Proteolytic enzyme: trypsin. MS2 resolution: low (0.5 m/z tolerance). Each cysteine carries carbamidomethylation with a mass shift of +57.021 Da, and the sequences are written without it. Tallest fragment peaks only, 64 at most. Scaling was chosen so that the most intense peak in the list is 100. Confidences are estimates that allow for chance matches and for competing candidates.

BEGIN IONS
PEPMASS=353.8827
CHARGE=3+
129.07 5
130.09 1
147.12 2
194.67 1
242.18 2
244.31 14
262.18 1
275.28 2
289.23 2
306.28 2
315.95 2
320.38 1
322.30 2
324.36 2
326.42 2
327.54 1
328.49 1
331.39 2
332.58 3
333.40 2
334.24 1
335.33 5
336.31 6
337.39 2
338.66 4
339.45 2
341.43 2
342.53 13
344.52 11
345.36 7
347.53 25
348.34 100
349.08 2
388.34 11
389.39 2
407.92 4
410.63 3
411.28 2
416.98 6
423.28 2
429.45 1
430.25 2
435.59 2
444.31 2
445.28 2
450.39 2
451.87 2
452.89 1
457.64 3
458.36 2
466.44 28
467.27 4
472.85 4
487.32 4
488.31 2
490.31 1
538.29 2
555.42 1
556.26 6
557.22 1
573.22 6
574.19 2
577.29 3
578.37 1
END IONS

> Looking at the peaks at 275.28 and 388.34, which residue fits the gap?
It works out to 113.06, which fits leucine or isoleucine (L/I) (residue mass 113.08).

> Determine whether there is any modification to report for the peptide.
None to report.

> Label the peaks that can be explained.
244.31  y4^2+
275.28  y2
388.34  y3
389.39  y3 iso1
444.31  b4
466.44  y8^2+
487.32  y4
573.22  b5
574.19  b5 iso1

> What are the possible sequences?
KVESEVLKK (prob. 90%)